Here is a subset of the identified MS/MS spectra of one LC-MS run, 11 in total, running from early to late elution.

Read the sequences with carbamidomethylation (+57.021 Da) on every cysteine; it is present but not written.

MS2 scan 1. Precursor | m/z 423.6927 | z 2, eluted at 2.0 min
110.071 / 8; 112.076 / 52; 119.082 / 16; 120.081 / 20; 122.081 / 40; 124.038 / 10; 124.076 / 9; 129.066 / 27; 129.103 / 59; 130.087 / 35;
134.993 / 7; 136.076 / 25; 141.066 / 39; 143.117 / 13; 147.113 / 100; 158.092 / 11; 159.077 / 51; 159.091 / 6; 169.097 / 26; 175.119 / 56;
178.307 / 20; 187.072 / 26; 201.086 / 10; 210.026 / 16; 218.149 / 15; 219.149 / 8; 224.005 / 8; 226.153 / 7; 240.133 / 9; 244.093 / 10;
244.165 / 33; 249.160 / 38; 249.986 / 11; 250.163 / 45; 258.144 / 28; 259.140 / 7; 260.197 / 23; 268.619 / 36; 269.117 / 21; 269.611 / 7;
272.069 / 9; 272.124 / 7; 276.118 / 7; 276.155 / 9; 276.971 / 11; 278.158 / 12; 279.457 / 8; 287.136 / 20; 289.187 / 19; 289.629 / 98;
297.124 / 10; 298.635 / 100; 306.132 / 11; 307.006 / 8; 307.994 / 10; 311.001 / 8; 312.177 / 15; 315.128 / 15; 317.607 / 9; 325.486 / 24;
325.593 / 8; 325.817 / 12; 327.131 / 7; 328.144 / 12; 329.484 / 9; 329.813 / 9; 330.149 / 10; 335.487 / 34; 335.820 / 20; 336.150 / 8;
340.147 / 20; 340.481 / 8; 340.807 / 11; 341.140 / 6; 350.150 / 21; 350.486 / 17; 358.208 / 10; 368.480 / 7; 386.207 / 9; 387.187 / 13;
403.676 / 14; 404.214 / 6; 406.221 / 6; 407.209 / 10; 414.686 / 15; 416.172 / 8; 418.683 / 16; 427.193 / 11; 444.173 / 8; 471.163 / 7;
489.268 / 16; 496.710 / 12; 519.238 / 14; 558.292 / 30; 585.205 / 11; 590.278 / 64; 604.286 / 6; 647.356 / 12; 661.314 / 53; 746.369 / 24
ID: QCAENPK
Reliability: fairly high, 90%
Cleavages seen: 4 of 6
Peaks accounted for:
- 129.103: y1-H2O
- 130.087: y1-NH3
- 147.113: y1
- 226.153: y2-H2O
- 244.165: y2
- 272.069: b2-NH3
- 358.208: y3
- 414.686: p-H2O++
- 471.163: b4-H2O
- 558.292: y5
- 585.205: b5-H2O

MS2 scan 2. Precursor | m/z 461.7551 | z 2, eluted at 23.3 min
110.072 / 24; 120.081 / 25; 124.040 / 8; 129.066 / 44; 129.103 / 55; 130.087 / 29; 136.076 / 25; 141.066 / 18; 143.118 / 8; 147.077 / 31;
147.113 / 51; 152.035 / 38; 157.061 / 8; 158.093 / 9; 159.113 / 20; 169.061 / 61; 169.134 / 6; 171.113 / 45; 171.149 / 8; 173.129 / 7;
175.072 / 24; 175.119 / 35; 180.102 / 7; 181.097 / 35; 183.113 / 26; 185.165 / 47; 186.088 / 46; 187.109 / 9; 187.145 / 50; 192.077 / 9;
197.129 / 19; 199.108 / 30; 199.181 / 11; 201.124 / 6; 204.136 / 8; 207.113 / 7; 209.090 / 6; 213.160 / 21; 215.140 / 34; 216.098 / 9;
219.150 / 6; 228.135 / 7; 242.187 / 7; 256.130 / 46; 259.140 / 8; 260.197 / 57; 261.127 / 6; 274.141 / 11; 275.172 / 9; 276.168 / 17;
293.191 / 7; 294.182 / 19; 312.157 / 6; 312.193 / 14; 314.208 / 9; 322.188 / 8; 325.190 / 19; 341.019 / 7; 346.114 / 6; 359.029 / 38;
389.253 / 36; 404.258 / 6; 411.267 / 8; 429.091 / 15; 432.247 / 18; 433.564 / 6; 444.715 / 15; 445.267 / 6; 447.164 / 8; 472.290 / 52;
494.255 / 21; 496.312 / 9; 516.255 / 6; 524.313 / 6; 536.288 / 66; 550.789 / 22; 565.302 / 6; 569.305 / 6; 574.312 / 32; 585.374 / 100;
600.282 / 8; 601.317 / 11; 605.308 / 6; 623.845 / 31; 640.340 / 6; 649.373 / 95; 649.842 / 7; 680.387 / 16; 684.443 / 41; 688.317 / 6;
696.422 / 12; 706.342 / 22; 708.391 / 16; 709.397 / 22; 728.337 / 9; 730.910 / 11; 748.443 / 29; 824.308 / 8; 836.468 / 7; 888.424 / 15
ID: SSVLM[Oxidation]ITR
Reliability: high, 99%
Cleavages seen: 6 of 7
Peaks accounted for:
- 147.077: a2
- 157.061: b2-H2O
- 158.093: y1-NH3
- 175.072: b2
- 175.119: y1
- 256.130: b3-H2O
- 259.140: y2-NH3
- 274.141: b3
- 276.168: y2
- 293.191: y5-CH4SO++
- 325.190: y5++
- 389.253: y3
- 472.290: y4-CH4SO
- 516.255: b5-H2O
- 536.288: y4
- 585.374: y5-CH4SO
- 649.373: y5
- 684.443: y6-CH4SO
- 748.443: y6

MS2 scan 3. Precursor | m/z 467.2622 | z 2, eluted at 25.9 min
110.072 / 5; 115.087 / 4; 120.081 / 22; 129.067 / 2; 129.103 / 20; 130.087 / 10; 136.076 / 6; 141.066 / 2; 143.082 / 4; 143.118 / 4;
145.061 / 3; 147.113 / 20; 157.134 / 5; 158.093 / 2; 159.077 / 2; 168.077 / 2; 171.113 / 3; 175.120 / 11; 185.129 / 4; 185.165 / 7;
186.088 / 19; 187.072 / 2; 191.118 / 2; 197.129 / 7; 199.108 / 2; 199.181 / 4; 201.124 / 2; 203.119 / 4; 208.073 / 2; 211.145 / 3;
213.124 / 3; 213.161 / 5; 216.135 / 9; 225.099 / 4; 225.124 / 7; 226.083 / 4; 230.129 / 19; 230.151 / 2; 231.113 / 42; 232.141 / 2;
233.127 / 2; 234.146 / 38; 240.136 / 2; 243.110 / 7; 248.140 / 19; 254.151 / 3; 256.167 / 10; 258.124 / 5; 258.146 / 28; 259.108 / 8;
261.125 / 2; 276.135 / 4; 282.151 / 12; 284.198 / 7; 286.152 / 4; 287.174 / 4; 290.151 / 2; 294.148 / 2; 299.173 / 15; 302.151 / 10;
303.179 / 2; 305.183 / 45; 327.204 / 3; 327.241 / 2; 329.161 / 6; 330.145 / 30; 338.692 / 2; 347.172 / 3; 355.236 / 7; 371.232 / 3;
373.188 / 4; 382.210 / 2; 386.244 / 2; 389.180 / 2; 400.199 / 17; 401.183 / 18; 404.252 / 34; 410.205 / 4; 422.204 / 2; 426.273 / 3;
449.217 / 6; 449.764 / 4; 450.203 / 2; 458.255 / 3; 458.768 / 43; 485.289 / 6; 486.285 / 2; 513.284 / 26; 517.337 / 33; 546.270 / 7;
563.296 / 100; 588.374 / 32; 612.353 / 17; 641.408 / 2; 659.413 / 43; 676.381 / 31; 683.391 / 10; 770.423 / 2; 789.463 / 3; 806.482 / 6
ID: SGILPYQR
Reliability: fairly high, 95%
Cleavages seen: 5 of 7
Peaks accounted for:
- 136.076: Imm-Y
- 145.061: b2
- 158.093: y1-NH3
- 175.120: y1
- 230.151: a3
- 240.136: b3-H2O
- 258.146: b3
- 282.151: y4++
- 284.198: GIL internal
- 286.152: y2-NH3
- 303.179: y2
- 338.692: y5++
- 371.232: b4
- 389.180: PYQ internal
- 449.217: y3-NH3
- 458.255: p-H2O++
- 546.270: y4-NH3
- 563.296: y4
- 676.381: y5
- 789.463: y6
Probably co-isolated: QFAALVASK, charge 2, m/z 467.77; its peaks: y1 147.113, y2 234.146, b2 276.135, y3 305.183, b3 347.172, y4 404.252, y5 517.337, y6 588.374, y7 659.413, y8 806.482

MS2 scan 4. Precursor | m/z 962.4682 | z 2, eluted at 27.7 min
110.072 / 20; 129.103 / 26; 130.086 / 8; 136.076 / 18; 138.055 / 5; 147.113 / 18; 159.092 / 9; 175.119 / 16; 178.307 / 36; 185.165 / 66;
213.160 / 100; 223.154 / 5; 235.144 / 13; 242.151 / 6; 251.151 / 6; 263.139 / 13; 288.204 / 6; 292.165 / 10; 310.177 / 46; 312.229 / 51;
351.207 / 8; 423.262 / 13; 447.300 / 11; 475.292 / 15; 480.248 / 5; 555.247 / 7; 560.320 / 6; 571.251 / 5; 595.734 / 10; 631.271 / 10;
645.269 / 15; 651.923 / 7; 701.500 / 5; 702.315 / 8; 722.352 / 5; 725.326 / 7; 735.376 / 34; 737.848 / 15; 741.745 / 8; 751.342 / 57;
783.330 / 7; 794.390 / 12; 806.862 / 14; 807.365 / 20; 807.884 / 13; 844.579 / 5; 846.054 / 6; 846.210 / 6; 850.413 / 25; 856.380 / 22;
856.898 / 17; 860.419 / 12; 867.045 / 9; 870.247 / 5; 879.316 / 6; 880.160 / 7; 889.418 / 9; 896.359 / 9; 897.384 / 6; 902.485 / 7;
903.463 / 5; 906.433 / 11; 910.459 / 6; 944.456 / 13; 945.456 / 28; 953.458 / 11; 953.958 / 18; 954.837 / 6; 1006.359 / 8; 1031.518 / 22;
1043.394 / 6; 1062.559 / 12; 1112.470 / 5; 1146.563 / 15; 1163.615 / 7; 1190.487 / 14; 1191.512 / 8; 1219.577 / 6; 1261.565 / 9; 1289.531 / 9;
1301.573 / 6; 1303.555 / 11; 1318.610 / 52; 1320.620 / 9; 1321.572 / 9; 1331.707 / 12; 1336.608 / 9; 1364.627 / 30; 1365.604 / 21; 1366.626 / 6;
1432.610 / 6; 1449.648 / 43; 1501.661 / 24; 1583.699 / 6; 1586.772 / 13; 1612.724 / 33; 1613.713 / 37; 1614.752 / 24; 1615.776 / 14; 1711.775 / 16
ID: LVVYMGDDERGEHIYK
Reliability: high, 99%
Cleavages seen: 12 of 15
Peaks accounted for:
- 110.072: Imm-H
- 129.103: y1-H2O
- 130.086: y1-NH3
- 136.076: Imm-Y
- 147.113: y1
- 185.165: a2
- 213.160: b2
- 223.154: HI-CO internal
- 235.144: VY-CO internal
- 251.151: HI internal
- 263.139: VY internal
- 292.165: y2-H2O
- 310.177: y2
- 312.229: b3
- 423.262: y3
- 447.300: a4
- 475.292: b4
- 560.320: y4
- 725.326: y12++
- 751.342: b13++
- 806.862: y13++
- 807.365: y13++ isotope
- 807.884: b14++
- 856.380: y14++
- 889.418: b15++
- 902.485: y7
- 953.458: p-H2O++
- 953.958: p-NH3++
- 1031.518: y8
- 1146.563: y9
- 1261.565: y10
- 1301.573: y11-NH3
- 1318.610: y11
- 1364.627: b12
- 1432.610: y12-NH3
- 1449.648: y12
- 1501.661: b13
- 1586.772: a14
- 1612.724: y13
- 1614.752: b14
- 1711.775: y14

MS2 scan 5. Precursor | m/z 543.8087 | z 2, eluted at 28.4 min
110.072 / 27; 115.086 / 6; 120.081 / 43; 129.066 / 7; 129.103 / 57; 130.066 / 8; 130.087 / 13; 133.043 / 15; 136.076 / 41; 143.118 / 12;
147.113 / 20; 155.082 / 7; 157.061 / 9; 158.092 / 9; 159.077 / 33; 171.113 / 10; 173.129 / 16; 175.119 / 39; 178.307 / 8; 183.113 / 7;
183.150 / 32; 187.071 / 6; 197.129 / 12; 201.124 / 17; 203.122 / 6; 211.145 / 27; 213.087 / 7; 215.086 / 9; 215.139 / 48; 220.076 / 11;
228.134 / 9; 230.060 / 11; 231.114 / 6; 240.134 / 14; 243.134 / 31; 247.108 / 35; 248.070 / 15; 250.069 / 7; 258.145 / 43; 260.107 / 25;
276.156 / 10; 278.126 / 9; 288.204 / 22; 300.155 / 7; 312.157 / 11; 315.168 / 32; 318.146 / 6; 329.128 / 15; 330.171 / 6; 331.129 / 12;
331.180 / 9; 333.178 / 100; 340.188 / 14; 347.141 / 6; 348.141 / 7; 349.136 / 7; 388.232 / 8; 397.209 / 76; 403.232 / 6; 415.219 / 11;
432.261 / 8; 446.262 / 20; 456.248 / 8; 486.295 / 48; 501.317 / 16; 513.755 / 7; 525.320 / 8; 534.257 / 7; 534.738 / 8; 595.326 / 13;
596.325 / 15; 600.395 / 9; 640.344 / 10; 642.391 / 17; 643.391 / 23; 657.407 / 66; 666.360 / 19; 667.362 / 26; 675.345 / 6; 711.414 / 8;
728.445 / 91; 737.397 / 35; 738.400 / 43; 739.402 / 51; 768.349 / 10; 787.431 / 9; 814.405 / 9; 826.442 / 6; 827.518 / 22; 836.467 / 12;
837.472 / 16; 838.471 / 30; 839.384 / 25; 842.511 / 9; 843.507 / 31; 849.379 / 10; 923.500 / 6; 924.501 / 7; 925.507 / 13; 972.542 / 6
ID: AGMVAGVIVNR
Reliability: high, 99%
Cleavages seen: 7 of 10
Peaks accounted for:
- 129.066: b2
- 158.092: y1-NH3
- 175.119: y1
- 260.107: b3
- 388.232: y3
- 501.317: y4
- 657.407: y6
- 711.414: y7-NH3
- 728.445: y7
- 827.518: y8
Probably co-isolated: CSVAAYVSAR, charge 2, m/z 542.27; its peaks: b2 248.070, b3 347.141, y4 432.261, y5 595.326, y6 666.360, y7 737.397, y8 836.467, y9 923.500

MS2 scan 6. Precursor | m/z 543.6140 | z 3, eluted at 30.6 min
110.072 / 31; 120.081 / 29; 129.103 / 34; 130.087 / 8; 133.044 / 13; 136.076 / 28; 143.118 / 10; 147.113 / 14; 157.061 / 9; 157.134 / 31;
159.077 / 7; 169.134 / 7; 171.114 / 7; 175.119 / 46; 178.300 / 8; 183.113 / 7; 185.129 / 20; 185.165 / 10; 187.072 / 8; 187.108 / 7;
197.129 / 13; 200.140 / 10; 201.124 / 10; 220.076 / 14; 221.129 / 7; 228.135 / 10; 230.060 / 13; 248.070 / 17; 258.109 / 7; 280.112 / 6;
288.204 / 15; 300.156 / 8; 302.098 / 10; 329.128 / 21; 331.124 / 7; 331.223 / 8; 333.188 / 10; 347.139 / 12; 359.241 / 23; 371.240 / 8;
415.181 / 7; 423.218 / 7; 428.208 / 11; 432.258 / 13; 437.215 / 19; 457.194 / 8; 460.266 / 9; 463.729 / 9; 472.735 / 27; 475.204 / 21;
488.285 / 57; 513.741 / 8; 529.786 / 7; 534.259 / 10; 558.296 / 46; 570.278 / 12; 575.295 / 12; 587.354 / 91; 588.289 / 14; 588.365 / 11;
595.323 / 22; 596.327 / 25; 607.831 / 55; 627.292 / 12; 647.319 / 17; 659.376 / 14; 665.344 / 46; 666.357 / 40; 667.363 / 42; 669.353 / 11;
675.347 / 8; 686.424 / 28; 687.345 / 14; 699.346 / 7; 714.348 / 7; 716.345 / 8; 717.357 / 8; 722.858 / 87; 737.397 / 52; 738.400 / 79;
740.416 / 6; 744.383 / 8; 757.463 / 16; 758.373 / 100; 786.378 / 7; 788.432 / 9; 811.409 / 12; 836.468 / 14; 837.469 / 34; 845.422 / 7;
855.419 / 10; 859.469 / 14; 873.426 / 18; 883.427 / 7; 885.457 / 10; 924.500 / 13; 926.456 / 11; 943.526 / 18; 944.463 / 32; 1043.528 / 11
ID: IADDVGGVVLDDERR
Reliability: high, 99%
Cleavages seen: 10 of 14
Peaks accounted for:
- 157.134: a2
- 175.119: y1
- 185.129: b2
- 300.156: b3
- 302.098: ADD internal
- 331.223: y2
- 415.181: b4
- 460.266: y3
- 529.786: y9++
- 558.296: y10++
- 575.295: y4
- 607.831: y11++
- 665.344: y12++
- 714.348: y13-NH3++
- 722.858: y13++
- 758.373: y14++
- 786.378: y6-NH3
Probably co-isolated: EAHHIVGEAVVEAIR, charge 3, m/z 543.96; its peaks: y2 288.204, y3 359.241, b4 475.204, y4 488.285, y5 587.354, b5 588.289, y6 686.424, b7 744.383, y7 757.463, b8 873.426, y9 943.526, b9 944.463, b10 1043.528

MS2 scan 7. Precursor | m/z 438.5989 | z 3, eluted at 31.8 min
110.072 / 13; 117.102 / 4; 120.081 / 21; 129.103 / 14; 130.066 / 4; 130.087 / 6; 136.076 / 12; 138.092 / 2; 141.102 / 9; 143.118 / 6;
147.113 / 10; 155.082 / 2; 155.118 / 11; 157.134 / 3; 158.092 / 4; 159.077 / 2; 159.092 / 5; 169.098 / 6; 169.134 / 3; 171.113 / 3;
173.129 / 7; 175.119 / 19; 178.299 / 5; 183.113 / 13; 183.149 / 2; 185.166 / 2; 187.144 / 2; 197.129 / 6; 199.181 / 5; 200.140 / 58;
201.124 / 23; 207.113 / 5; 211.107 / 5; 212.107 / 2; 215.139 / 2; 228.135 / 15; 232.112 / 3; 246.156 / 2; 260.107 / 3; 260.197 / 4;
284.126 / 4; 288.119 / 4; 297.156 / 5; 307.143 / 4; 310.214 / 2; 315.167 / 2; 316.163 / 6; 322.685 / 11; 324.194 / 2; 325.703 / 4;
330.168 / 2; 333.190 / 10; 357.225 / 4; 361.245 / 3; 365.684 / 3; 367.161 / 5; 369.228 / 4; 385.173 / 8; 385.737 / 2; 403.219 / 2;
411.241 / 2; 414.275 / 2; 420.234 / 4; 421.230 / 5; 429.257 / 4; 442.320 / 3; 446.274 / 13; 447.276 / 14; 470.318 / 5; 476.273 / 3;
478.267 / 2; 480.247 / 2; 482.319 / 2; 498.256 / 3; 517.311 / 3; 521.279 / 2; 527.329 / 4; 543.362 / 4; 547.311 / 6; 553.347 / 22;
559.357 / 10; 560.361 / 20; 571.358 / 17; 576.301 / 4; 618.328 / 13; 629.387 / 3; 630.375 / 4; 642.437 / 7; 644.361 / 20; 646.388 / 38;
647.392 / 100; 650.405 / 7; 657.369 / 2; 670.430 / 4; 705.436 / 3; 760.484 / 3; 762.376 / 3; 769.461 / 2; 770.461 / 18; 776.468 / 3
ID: RLSITVPADTIK
Reliability: fairly high, 90%
Cleavages seen: 8 of 11
Peaks accounted for:
- 129.103: y1-H2O
- 130.087: y1-NH3
- 147.113: y1
- 260.197: y2
- 322.685: y6++
- 357.225: b3
- 361.245: y3
- 476.273: y4
- 543.362: a5
- 547.311: y5
- 553.347: b5-H2O
- 571.358: b5
- 644.361: y6
- 670.430: b6
Probably co-isolated: NLSLLSAR, charge 2, m/z 437.26; its peaks: y1 175.119, b2 228.135, y2 246.156, b3 315.167, y3 333.190, y4 446.274, y5 559.357, y6 646.388

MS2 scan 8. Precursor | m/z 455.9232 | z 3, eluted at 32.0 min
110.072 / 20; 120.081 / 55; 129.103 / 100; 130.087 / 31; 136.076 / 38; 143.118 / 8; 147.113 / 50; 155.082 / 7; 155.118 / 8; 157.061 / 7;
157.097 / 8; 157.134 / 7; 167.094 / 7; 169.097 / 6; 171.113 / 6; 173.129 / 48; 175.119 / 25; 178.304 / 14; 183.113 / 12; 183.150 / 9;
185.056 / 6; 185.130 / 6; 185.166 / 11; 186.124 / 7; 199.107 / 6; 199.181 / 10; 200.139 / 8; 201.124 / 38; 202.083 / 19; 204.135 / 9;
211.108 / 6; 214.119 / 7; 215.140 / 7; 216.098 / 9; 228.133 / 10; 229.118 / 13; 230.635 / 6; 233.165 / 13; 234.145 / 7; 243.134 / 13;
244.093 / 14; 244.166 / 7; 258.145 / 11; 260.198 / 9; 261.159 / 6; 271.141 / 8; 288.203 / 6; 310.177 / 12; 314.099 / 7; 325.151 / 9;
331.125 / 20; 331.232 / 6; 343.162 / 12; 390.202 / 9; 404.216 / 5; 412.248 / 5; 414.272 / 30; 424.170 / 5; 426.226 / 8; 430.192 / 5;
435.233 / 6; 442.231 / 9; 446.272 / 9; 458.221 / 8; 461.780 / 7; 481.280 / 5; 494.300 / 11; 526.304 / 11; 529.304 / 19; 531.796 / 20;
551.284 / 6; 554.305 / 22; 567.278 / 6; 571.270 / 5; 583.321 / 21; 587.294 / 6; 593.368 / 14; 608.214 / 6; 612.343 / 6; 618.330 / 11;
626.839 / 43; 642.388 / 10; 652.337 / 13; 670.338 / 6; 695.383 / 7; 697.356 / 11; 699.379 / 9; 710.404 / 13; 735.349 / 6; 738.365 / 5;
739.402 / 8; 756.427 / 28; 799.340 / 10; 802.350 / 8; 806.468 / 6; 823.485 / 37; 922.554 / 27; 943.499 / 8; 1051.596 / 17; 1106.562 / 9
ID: LSNEVIRPFYK
Reliability: high, 99%
Cleavages seen: 8 of 10
Peaks accounted for:
- 120.081: Imm-F
- 129.103: y1-H2O
- 130.087: y1-NH3
- 136.076: Imm-Y
- 147.113: y1
- 173.129: a2
- 183.113: b2-H2O
- 201.124: b2
- 310.177: y2
- 325.151: NEV-H2O internal
- 331.125: SNE internal
- 343.162: NEV internal
- 412.248: y6++
- 430.192: SNEV internal
- 461.780: y7++
- 526.304: y8++
- 583.321: y9++
- 618.330: y10-NH3++
- 626.839: y10++
- 710.404: y5
- 823.485: y6
- 922.554: y7
- 1051.596: y8

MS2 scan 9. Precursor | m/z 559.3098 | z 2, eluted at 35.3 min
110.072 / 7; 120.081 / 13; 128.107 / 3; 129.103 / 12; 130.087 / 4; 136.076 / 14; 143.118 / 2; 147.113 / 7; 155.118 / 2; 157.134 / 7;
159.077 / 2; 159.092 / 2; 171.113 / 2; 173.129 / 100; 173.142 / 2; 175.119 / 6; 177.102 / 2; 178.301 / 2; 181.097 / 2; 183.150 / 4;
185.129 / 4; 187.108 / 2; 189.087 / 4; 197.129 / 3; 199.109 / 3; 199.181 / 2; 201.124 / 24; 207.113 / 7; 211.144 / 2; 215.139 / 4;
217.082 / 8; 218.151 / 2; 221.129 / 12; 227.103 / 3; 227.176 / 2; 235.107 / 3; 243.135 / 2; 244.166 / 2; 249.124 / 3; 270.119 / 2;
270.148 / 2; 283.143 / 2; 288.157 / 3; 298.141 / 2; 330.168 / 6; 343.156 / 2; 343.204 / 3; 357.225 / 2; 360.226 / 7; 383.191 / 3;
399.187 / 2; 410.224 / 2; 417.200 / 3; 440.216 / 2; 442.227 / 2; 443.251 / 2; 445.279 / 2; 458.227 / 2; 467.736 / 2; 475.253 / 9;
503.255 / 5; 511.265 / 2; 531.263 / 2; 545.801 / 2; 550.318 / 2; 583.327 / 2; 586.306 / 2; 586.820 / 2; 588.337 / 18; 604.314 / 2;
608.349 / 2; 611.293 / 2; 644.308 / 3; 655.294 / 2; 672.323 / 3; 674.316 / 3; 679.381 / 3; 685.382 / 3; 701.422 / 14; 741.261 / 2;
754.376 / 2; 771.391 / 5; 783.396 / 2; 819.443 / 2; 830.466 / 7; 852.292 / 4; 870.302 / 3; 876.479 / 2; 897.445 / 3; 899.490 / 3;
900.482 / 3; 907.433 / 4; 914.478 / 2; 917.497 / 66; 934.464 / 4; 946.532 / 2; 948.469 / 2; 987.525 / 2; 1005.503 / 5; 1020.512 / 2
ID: TVSEILDNVK
Reliability: high, 99%
Cleavages seen: 7 of 9
Peaks accounted for:
- 129.103: y1-H2O
- 130.087: y1-NH3
- 147.113: y1
- 173.129: a2
- 187.108: VS internal
- 189.087: SE-CO internal
- 199.181: IL-CO internal
- 201.124: b2
- 215.139: EI-CO internal
- 217.082: SE internal
- 227.176: IL internal
- 243.135: EI internal
- 270.148: b3-H2O
- 288.157: b3
- 330.168: SEI internal
- 360.226: y3
- 399.187: b4-H2O
- 417.200: b4
- 443.251: SEIL internal
- 458.227: y4-NH3
- 475.253: y4
- 588.337: y5
- 701.422: y6
- 830.466: y7
- 899.490: y8-H2O
- 917.497: y8

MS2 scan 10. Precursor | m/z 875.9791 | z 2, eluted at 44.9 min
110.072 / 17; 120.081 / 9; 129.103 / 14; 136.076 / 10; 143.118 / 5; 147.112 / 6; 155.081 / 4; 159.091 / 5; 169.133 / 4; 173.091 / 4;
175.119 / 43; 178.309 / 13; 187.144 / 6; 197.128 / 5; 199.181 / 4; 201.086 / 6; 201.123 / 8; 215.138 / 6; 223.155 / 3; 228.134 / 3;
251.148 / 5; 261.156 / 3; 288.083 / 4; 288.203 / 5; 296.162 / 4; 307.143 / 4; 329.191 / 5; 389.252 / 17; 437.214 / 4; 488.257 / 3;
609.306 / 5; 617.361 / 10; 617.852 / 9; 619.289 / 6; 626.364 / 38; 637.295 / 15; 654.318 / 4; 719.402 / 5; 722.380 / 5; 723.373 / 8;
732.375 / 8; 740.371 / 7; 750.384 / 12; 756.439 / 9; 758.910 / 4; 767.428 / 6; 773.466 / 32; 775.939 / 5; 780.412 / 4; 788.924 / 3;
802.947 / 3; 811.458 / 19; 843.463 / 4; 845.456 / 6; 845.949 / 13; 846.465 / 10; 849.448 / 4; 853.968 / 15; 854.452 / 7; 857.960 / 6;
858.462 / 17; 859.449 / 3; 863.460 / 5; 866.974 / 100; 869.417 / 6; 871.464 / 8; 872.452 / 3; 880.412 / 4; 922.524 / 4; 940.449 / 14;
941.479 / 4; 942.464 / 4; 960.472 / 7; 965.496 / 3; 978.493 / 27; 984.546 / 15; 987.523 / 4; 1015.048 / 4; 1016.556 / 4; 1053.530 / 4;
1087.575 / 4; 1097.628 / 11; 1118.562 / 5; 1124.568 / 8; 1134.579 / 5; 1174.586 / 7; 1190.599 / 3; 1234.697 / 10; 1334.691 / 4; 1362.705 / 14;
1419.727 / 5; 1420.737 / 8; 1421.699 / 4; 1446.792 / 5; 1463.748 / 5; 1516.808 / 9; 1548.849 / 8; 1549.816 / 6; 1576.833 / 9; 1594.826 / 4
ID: EALGEHILDRVETIR
Reliability: high, 99%
Cleavages seen: 12 of 14
Peaks accounted for:
- 110.072: Imm-H
- 173.091: a2
- 175.119: y1
- 187.144: TI-CO internal
- 197.128: TI-H2O internal
- 201.086: b2
- 215.138: TI internal
- 223.155: HI-CO internal
- 251.148: HI internal
- 288.203: y2
- 296.162: b3-H2O
- 389.252: y3
- 437.214: LGEH internal
- 617.361: y5
- 617.852: y10-NH3++
- 619.289: b6-H2O
- 626.364: y10++
- 637.295: b6
- 719.402: y12++
- 722.380: a7
- 723.373: b13-H2O++
- 732.375: b13++
- 750.384: b7
- 756.439: y6-NH3
- 767.428: y13-NH3++
- 773.466: y6
- 775.939: y13++
- 780.412: b14-NH3++
- 788.924: b14++
- 802.947: y14-NH3++
- 811.458: y14++
- 845.456: b8-H2O
- 863.460: b8
- 866.974: p-H2O++
- 871.464: y7-NH3
- 960.472: b9-H2O
- 978.493: b9
- 984.546: y8-NH3
- 1097.628: y9-NH3
- 1134.579: b10
- 1234.697: y10-NH3
- 1362.705: b12
- 1420.737: y12-NH3
- 1463.748: b13
- 1548.849: a14
- 1576.833: b14

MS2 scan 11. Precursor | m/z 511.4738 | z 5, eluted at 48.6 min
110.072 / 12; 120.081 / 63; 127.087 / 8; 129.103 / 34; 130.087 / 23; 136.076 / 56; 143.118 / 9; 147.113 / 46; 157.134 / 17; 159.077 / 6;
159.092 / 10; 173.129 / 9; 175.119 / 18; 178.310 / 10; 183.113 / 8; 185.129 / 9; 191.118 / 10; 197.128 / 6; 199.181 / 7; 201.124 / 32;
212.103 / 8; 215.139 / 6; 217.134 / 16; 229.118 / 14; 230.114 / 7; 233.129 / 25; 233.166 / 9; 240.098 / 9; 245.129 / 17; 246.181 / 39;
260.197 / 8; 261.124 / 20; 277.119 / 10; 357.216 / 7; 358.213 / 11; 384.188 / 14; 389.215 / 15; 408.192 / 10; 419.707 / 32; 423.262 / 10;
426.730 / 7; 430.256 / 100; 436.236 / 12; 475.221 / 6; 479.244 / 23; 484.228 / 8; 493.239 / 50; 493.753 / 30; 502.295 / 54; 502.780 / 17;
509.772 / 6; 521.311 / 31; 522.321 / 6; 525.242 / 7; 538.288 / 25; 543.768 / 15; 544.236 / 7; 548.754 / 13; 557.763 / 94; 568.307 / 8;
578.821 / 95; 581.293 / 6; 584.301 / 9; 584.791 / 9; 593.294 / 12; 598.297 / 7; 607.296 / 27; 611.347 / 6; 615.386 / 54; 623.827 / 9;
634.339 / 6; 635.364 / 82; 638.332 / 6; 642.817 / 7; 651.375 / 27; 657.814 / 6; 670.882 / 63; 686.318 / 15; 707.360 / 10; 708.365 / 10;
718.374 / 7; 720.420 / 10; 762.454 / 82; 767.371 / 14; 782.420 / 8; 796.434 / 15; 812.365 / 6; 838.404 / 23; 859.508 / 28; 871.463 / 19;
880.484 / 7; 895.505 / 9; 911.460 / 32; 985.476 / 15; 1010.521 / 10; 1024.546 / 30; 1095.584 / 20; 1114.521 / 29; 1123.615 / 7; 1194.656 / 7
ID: SGKDHLEAFEVALDNVRPTVEVK
Reliability: high, 99%
Cleavages seen: 12 of 22
Peaks accounted for:
- 110.072: Imm-H
- 120.081: Imm-F
- 129.103: y1-H2O
- 130.087: y1-NH3
- 147.113: y1
- 246.181: y2
- 357.216: y3-H2O
- 384.188: b7++
- 419.707: b8++
- 493.239: b9++
- 521.311: y9++
- 525.242: b5
- 548.754: b10-H2O++
- 557.763: b10++
- 578.821: y10++
- 598.297: b11-H2O++
- 607.296: b11++
- 635.364: y11++
- 638.332: b6
- 642.817: b12++
- 670.882: y12++
- 720.420: y13++
- 767.371: b7
- 838.404: b8
- 985.476: b9
- 1114.521: b10
Probably co-isolated: YPFLLVDR, charge 2, m/z 511.79; its peaks: y1 175.119, b2 261.124, y3 389.215, b3 408.192, y5 615.386, y6 762.454, y7 859.508

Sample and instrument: The digest was prepared with trypsin. MS instrument: Orbitrap Fusion Lumos | fragmentation: HCD.